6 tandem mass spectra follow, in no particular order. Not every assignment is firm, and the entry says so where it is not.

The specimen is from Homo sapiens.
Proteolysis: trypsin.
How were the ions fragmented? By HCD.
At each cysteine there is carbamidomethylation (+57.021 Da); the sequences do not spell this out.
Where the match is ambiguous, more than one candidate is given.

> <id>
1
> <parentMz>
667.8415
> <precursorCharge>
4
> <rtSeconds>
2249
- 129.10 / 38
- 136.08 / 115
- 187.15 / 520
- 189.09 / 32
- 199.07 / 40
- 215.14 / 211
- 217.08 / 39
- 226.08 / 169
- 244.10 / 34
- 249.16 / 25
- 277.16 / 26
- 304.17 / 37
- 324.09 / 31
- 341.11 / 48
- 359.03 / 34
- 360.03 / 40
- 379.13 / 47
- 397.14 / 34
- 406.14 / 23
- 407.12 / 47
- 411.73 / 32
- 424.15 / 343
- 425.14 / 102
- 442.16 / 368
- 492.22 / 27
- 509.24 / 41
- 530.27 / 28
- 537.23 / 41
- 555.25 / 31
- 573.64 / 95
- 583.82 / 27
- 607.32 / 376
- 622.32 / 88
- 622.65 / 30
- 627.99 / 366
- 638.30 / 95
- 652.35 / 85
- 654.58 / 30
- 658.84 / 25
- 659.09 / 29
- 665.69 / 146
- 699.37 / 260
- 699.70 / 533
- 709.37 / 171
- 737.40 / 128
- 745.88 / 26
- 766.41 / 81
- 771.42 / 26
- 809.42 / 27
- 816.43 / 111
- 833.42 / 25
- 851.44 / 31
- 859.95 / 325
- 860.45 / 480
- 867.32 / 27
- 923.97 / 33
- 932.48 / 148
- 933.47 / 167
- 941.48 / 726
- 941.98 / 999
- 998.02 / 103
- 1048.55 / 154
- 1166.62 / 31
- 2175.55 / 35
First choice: ENDTITIYSTINHSKESKPTFSR
Estimated confidence: 99%
PTMs: none | Theoretical neutral mass: 2667.3140 Da
Peak annotations: 136.08 imm Y, 187.15 int(TI-CO), 189.09 int(ST), 199.07 int(DT-H2O), 215.14 int(TI), 217.08 int(DT), 226.08 b2-H2O, 244.10 b2, 249.16 int(IY-CO), 277.16 int(IY), 304.17 y5++, 341.11 b3-H2O, 411.73 y7++, 442.16 b4-H2O, 555.25 b5-H2O, 573.64 y15+++, 583.82 y10++, 607.32 y5, 627.99 y16+++, 652.35 y11++, 665.69 y17+++, 699.37 y18+++, 699.70 y18+++ M+1, 709.37 y12++, 816.43 y14++, 851.44 y15-NH3++, 859.95 y15++, 860.45 y15++ M+1, 932.48 y16-H2O++, 941.48 y16++, 941.98 y16++ M+1, 998.02 y17++, 1048.55 y18++, 1166.62 y10

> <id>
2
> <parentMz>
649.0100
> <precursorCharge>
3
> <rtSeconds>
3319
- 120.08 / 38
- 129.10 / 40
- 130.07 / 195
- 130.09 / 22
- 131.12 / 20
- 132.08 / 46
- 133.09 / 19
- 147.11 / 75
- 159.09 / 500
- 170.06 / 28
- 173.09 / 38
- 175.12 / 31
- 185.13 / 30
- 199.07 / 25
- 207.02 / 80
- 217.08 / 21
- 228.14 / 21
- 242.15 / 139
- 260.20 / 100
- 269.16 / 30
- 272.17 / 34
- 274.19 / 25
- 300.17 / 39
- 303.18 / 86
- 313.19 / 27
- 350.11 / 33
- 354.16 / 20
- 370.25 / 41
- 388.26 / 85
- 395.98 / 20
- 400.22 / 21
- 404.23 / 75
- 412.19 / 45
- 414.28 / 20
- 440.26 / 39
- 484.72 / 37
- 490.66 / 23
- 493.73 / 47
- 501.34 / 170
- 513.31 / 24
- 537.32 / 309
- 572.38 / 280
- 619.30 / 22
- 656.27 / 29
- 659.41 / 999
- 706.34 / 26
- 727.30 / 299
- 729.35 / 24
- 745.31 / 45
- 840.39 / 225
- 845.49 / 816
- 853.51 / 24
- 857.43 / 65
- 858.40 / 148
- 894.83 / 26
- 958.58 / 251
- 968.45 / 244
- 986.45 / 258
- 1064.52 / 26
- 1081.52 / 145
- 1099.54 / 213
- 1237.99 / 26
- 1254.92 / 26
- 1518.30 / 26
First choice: ESGDREALQLWSALQLK isolated at M+1
Estimated confidence: 90%
PTMs: none | Theoretical neutral mass: 1943.0112 Da
Peak annotations: 129.10 y1-H2O, 130.09 y1-NH3, 147.11 y1, 159.09 imm W, 185.13 int(AL), 199.07 b2-H2O, 217.08 b2, 242.15 int(LQ), 260.20 y2, 272.17 int(LW-CO), 300.17 int(LW), 313.19 int(ALQ), 370.25 y3-H2O, 388.26 y3, 400.22 int(SALQ), 493.73 b9++, 501.34 y4, 572.38 y5, 656.27 b6-H2O, 659.41 y6, 727.30 b7-H2O, 745.31 b7, 840.39 b8-H2O, 845.49 y7, 858.40 b8, 958.58 y8, 968.45 b9-H2O, 986.45 b9, 1081.52 b10-H2O, 1099.54 b10

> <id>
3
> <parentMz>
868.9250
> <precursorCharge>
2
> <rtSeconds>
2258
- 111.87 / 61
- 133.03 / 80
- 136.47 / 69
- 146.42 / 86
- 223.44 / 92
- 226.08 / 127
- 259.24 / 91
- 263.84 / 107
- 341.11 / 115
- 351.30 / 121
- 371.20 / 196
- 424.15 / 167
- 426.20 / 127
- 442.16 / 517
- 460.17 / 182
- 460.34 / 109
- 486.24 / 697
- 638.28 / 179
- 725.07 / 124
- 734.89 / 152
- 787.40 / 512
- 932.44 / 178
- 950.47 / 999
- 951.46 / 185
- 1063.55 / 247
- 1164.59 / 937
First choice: ENDTITIYSTIN[Deamidated]HSK
Estimated confidence: 99%
PTMs: deamidation on N12 | Theoretical neutral mass: 1735.8265 Da
Peak annotations: 226.08 b2-H2O, 341.11 b3-H2O, 371.20 y3, 442.16 b4-H2O, 460.17 b4, 486.24 y4, 787.40 y7, 932.44 b8-H2O, 950.47 y8, 1063.55 y9

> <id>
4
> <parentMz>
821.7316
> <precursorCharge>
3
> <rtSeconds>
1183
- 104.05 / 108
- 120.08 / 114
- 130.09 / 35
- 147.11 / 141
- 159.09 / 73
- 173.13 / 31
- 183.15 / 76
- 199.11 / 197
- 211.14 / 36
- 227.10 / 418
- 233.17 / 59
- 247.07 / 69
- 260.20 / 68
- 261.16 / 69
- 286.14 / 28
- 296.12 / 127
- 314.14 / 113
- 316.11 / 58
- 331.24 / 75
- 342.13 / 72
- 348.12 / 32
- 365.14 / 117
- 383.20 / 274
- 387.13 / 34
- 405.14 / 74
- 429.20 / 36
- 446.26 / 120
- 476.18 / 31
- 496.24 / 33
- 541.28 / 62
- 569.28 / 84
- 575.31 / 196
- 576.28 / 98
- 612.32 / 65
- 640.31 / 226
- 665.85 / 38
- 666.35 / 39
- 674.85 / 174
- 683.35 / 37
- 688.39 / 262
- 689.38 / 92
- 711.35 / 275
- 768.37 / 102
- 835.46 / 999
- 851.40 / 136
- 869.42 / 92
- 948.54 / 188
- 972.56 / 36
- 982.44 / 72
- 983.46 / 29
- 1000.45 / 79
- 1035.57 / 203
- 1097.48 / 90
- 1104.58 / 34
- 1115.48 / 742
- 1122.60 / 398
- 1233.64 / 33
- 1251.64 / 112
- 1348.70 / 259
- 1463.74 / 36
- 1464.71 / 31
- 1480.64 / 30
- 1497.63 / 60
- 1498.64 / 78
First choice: PLGDWAAGTMDPESSIFIEDAIK
Estimated confidence: 99%
PTMs: none | Theoretical neutral mass: 2462.1675 Da
Peak annotations: 104.05 imm M, 120.08 imm F, 130.09 y1-NH3, 147.11 y1, 159.09 imm W, 183.15 a2, 199.11 int(PE-CO), 211.14 b2, 227.10 int(PE), 233.17 int(IF-CO), 247.07 int(MD), 260.20 y2, 261.16 int(IF), 286.14 int(LGD), 296.12 int(PES-H2O), 314.14 int(PES), 316.11 int(EDA), 331.24 y3, 342.13 int(DPE), 348.12 int(TMD), 383.20 b4, 405.14 int(GTMD), 429.20 int(IEDA), 446.26 y4, 541.28 a5, 569.28 b5, 575.31 y5, 612.32 a6, 640.31 b6, 665.85 y12-H2O++, 666.35 y12-H2O++ M+1, 674.85 y12++, 683.35 a7, 688.39 y6, 711.35 b7, 768.37 b8, 835.46 y7, 851.40 b9-H2O, 869.42 b9, 948.54 y8, 982.44 b10-H2O, 1000.45 b10, 1035.57 y9, 1097.48 b11-H2O, 1115.48 b11, 1122.60 y10, 1233.64 y11-H2O, 1251.64 y11, 1348.70 y12, 1463.74 y13, 1497.63 b15-H2O, 1498.64 b15-H2O M+1

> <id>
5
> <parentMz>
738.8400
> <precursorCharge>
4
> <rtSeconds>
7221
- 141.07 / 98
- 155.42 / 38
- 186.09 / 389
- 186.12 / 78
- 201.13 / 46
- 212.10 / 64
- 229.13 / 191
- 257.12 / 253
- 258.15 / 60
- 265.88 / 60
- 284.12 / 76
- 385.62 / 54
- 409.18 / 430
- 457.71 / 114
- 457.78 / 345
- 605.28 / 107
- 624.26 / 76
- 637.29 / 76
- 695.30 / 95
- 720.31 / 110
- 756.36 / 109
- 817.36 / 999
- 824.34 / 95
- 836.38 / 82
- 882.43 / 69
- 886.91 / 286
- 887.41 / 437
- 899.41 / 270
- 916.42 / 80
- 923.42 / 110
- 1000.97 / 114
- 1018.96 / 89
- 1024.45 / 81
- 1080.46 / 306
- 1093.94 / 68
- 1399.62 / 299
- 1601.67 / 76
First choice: GGAAPEGPNEAEVTSGKPEQEVPDAEEEK isolated at M+1
Estimated confidence: 90%
PTMs: none | Theoretical neutral mass: 2950.3316 Da
Peak annotations: 186.09 b3, 186.12 int(GK), 212.10 int(PN), 229.13 a4, 257.12 b4, 258.15 y2-H2O, 284.12 int(PEG), 409.18 y7++, 605.28 y5, 624.26 int(PEGPNE), 637.29 b8, 720.31 y6, 817.36 y7, 836.38 y15++, 886.91 y16++, 887.41 y16++ M+1, 916.42 y8, 1000.97 y18++, 1080.46 b12, 1399.62 y12

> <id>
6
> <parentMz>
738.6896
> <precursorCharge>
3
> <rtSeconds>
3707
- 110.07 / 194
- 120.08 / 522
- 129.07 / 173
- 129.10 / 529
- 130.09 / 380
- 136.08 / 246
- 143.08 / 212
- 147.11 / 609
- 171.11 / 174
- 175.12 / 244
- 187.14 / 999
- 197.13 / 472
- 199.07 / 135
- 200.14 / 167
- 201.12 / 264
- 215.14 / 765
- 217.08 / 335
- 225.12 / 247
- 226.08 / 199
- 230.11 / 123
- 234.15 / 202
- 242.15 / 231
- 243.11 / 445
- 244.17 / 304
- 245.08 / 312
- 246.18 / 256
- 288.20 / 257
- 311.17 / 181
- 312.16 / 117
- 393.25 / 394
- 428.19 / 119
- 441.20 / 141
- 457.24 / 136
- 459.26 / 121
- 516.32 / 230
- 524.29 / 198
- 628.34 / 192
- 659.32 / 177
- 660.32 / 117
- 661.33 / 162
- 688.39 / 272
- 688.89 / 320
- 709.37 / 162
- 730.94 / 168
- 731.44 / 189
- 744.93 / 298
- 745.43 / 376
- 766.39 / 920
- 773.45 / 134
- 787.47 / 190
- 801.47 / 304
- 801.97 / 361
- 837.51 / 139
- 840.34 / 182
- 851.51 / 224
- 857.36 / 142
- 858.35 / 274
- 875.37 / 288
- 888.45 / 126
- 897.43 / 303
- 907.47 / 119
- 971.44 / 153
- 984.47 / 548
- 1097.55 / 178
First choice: TLNQSSDELQLSMGNAMFVK isolated at M+1
Estimated confidence: 70%
Competing matches: TLNQSSDELQ[Deamidated]LSMGNAMFVK (confidence 20%)
The extra dalton could be deamidation or an isotope peak.
Peak annotations (first sequence): 120.08 imm F, 129.10 y1-H2O, 130.09 y1-NH3, 147.11 y1, 187.14 a2, 197.13 y3++, 201.12 int(LS), 215.14 b2, 217.08 int(DE-CO), 242.15 int(LQ), 243.11 int(NQ), 245.08 int(DE), 246.18 y2, 311.17 b3-H2O, 312.16 b3-NH3, 393.25 y3, 457.24 b4, 524.29 y4, 661.33 y12-NH3++, 709.37 y6, 766.39 y7, 857.36 b8-H2O, 858.35 b8-NH3, 875.37 b8, 897.43 y8, 984.47 y9, 1097.55 y10